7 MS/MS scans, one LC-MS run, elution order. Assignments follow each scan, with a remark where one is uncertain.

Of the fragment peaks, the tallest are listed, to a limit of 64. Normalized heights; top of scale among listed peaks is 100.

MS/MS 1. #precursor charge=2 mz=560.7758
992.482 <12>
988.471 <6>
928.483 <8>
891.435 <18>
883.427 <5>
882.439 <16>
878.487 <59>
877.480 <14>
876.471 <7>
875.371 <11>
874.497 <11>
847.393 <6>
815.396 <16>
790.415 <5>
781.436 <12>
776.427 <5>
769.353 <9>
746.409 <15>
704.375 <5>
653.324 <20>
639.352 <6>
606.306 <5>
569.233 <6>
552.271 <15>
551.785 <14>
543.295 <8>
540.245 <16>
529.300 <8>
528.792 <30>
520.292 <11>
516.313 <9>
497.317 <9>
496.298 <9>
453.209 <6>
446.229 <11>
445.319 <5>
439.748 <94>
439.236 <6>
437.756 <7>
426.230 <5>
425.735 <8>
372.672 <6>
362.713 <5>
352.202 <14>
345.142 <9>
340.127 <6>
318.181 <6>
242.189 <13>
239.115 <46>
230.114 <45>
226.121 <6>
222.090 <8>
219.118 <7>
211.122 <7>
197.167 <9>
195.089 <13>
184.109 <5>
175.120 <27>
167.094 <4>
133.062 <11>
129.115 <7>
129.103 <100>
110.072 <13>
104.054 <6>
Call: THLSLSHNPD
Confidence: more likely than not
Peak annotations:
| m/z | ion |
|---|---|
| 110.072 | imm H |
| 211.122 | a2+ |
| 239.115 | b2+ |
| 345.142 | y3+ |
| 352.202 | b3+ |
| 439.236 | b4+ |
| 552.271 | p-NH3++ |
| 569.233 | y5+ |
| 639.352 | b6+ |
| 769.353 | y7+ |
| 882.439 | y8+ |

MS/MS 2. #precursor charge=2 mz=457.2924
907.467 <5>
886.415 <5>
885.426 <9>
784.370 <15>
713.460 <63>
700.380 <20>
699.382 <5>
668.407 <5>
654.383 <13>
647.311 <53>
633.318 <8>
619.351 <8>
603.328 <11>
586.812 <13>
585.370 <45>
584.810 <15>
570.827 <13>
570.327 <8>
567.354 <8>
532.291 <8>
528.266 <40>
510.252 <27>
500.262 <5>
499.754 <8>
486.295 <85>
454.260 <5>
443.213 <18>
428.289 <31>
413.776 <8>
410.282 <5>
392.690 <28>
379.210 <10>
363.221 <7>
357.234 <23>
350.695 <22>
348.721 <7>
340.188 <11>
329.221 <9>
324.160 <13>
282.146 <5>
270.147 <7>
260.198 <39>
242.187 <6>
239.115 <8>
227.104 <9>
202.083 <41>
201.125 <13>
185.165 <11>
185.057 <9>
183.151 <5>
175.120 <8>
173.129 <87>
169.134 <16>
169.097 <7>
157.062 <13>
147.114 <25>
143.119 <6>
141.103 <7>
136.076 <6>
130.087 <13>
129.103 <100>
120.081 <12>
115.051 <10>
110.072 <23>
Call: SLKVPELK
Confidence: almost certain
Order taken from the database: P5-E6
Peak annotations:
| m/z | ion |
|---|---|
| 129.103 | y1-H2O+ |
| 130.087 | y1-NH3+ |
| 147.114 | y1+ |
| 173.129 | a2+ |
| 201.125 | b2+ |
| 227.104 | internal-PE |
| 242.187 | y2-H2O+ |
| 260.198 | y2+ |
| 329.221 | b3+ |
| 340.188 | internal-PEL |
| 348.721 | y6-NH3++ |
| 357.234 | y6++ |
| 410.282 | b4-H2O+ |
| 413.776 | y7++ |
| 428.289 | b4+ |
| 486.295 | y4+ |
| 567.354 | y5-H2O+ |
| 585.370 | y5+ |
| 654.383 | b6+ |
| 713.460 | y6+ |

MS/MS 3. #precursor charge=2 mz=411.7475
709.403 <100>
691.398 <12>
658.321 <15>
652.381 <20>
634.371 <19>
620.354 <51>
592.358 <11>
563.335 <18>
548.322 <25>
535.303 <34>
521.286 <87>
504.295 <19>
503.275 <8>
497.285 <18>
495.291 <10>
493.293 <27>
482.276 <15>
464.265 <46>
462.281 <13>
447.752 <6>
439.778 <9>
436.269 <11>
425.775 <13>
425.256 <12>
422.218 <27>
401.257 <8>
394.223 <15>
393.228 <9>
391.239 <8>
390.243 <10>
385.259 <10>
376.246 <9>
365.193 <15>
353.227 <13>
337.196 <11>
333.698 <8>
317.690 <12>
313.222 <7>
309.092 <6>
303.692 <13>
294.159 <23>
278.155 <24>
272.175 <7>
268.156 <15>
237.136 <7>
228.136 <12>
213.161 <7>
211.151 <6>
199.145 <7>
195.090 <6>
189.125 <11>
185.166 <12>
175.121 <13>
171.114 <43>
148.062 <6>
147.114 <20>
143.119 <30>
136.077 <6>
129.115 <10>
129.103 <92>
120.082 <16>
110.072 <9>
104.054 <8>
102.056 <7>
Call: LGGIGHVVA
Confidence: almost certain
Order taken from the database: V8-A9
Peak annotations:
| m/z | ion |
|---|---|
| 110.072 | imm H |
| 143.119 | a2+ |
| 171.114 | b2+ |
| 189.125 | y2+ |
| 228.136 | b3+ |
| 268.156 | b6++ |
| 294.159 | internal-GHV |
| 317.690 | b7++ |
| 365.193 | internal-GIGH |
| 393.228 | internal-GHVV |
| 425.256 | y4+ |
| 482.276 | y5+ |
| 535.303 | b6+ |
| 634.371 | b7+ |
| 652.381 | y7+ |
| 709.403 | y8+ |

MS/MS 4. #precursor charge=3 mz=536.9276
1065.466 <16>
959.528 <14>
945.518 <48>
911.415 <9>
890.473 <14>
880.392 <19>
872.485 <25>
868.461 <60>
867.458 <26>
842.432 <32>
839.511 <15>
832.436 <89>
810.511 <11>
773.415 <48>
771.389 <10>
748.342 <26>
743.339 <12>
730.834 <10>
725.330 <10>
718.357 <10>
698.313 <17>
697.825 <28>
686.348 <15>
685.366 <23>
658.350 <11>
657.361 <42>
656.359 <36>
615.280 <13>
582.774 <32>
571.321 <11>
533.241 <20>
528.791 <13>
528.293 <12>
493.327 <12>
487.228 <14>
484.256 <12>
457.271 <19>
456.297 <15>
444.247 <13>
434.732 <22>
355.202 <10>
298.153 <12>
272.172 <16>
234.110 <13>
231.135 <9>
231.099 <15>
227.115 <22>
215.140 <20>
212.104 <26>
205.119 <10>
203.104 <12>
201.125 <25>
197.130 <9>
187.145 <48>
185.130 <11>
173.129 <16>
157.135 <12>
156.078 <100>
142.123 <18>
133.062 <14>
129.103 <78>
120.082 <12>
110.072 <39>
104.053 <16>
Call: ITTEVGQHQMWAAH
Confidence: almost certain
Order taken from the database: T3-E4, G6-Q7, M10-W11
Peak annotations:
| m/z | ion |
|---|---|
| 104.053 | imm M |
| 110.072 | imm H |
| 156.078 | y1+ |
| 187.145 | a2+ |
| 197.130 | b2-H2O+ |
| 215.140 | b2+ |
| 227.115 | y2+ |
| 298.153 | y3+ |
| 533.241 | y9++ |
| 582.774 | y10++ |
| 615.280 | y5+ |
| 697.825 | y12++ |
| 743.339 | y6+ |
| 748.342 | y13++ |
| 880.392 | y7+ |
| 1065.466 | y9+ |

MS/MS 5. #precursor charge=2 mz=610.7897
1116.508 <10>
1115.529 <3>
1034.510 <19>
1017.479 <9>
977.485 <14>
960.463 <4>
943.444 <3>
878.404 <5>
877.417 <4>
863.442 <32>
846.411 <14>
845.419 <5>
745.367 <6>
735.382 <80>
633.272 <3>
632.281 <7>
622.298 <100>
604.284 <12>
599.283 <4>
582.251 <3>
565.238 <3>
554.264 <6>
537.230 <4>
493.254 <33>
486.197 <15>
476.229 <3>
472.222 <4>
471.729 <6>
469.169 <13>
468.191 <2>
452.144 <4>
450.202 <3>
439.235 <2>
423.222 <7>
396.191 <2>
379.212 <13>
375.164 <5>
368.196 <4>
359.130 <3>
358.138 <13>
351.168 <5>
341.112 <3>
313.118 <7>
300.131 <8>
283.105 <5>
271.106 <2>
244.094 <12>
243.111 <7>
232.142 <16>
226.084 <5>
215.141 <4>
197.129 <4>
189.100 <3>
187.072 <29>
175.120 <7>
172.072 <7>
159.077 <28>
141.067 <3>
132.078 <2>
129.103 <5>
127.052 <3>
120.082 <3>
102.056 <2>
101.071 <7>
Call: DAGNQIENFGR
Confidence: almost certain
Order taken from the database: D1-A2
Peak annotations:
| m/z | ion |
|---|---|
| 101.071 | imm Q |
| 102.056 | imm E |
| 120.082 | imm F |
| 159.077 | a2+ |
| 172.072 | internal-GN |
| 175.120 | y1+ |
| 187.072 | b2+ |
| 226.084 | b3-H2O+ |
| 232.142 | y2+ |
| 243.111 | internal-NQ |
| 244.094 | b3+ |
| 300.131 | internal-GNQ |
| 341.112 | b4-NH3+ |
| 358.138 | b4+ |
| 368.196 | y6++ |
| 379.212 | y3+ |
| 423.222 | y7-H2O++ |
| 468.191 | b5-H2O+ |
| 469.169 | b5-NH3+ |
| 476.229 | y4-NH3+ |
| 486.197 | b5+ |
| 493.254 | y4+ |
| 582.251 | b6-NH3+ |
| 599.283 | b6+ |
| 604.284 | y5-H2O+ |
| 622.298 | y5+ |
| 735.382 | y6+ |
| 846.411 | y7-NH3+ |
| 863.442 | y7+ |
| 960.463 | y8-NH3+ |
| 977.485 | y8+ |
| 1017.479 | y9-NH3+ |
| 1034.510 | y9+ |

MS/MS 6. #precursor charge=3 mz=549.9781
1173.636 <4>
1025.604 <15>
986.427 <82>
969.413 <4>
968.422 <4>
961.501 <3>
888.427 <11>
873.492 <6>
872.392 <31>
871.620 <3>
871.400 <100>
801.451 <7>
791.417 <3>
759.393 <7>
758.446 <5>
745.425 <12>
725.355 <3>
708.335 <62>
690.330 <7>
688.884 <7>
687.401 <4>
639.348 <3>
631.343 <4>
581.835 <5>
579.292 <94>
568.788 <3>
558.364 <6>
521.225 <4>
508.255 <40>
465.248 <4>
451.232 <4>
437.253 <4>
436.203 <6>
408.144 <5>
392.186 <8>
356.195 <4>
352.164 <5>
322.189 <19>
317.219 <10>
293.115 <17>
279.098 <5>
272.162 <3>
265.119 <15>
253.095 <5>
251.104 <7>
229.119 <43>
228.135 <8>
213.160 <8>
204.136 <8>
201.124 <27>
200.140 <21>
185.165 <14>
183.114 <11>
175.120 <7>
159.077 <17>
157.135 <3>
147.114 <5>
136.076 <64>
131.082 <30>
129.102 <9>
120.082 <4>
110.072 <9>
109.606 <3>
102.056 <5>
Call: SALVDHPAVAEAAVIGK
Confidence: almost certain
Order taken from the database: S1-A2, P7-A8, A12-V14
Peak annotations:
| m/z | ion |
|---|---|
| 102.056 | imm E |
| 110.072 | imm H |
| 129.102 | y1-H2O+ |
| 131.082 | a2+ |
| 147.114 | y1+ |
| 159.077 | b2+ |
| 204.136 | y2+ |
| 272.162 | b3+ |
| 317.219 | y3+ |
| 558.364 | y6+ |
| 581.835 | y12++ |
| 639.348 | y13++ |
| 687.401 | y7+ |
| 688.884 | y14++ |
| 745.425 | y15++ |
| 758.446 | y8+ |
| 791.417 | b8+ |
| 1025.604 | y11+ |

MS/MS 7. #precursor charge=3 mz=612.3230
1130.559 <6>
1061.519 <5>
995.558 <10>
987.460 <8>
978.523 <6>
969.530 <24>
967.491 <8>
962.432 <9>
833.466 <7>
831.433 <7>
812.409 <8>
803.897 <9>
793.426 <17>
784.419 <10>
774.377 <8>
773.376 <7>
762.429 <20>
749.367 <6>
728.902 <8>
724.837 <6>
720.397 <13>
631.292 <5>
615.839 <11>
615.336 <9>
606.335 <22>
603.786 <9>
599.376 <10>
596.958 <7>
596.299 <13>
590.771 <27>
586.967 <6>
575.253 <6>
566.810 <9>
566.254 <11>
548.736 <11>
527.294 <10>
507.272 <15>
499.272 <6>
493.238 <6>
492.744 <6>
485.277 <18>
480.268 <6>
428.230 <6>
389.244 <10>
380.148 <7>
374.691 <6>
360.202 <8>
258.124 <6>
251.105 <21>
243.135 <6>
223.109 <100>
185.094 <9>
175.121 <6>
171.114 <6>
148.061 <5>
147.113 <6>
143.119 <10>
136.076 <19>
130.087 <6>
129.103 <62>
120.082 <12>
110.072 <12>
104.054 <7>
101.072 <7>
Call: TTLRDGEQTAGVVFANR
Confidence: almost certain
Order taken from the database: T1-G6, Q8-T9, A15-N16
Peak annotations:
| m/z | ion |
|---|---|
| 101.072 | imm Q |
| 120.082 | imm F |
| 175.121 | y1+ |
| 185.094 | b2-H2O+ |
| 360.202 | y3+ |
| 492.744 | b9-H2O++ |
| 493.238 | b9-NH3++ |
| 507.272 | y4+ |
| 596.299 | y11++ |
| 606.335 | y5+ |
| 762.429 | y7+ |
| 773.376 | b7+ |
| 833.466 | y8+ |
| 1130.559 | b11+ |

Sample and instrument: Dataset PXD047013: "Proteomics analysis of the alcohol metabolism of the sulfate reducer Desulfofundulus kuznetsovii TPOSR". This sample is of Desulfofundulus sp. TPOSR origin. The sample: strain: TPOSR (DSM 110707); genome: GCF_011393055.1; material: cells; treatment: methanol (20 mM) as electron donor; time: mid-exponential phase. Digestion was done with trypsin. Acquisition details: instrument Orbitrap Exploris 480, fragmentation HCD.